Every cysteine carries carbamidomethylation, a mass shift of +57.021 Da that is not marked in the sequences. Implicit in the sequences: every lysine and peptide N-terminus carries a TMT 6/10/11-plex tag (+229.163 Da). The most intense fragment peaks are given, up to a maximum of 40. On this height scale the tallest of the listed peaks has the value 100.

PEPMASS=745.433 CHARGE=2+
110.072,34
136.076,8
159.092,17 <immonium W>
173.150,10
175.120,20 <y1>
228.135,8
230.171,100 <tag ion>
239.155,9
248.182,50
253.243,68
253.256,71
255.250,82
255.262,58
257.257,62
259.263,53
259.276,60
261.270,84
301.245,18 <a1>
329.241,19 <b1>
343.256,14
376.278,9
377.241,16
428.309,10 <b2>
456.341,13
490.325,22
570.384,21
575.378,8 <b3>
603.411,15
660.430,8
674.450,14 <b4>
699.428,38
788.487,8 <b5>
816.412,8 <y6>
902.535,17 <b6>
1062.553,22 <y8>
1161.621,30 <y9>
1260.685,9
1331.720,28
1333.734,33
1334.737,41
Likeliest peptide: VVFVNNIWNR
Certainty: 0.99
Modifications: only the fixed ones; Elemental formula: C67[13C]4H109N18[15N]O16; Cleavages seen: 7 of 9; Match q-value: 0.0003; Organism: Mytilus galloprovincialis; Neutral mass: 1488.851 Da

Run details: Source species: Mytilus galloprovincialis. The sample: material: oocytes; multiplexed conditions: seawater control, DMSO 1.5 M, ethylene glycol 1.5 M, each cryoprotectant with flash freezing or monitored slow freezing; fraction: 8. The protease here was trypsin. Mass spectrometer used: LTQ Orbitrap Elite.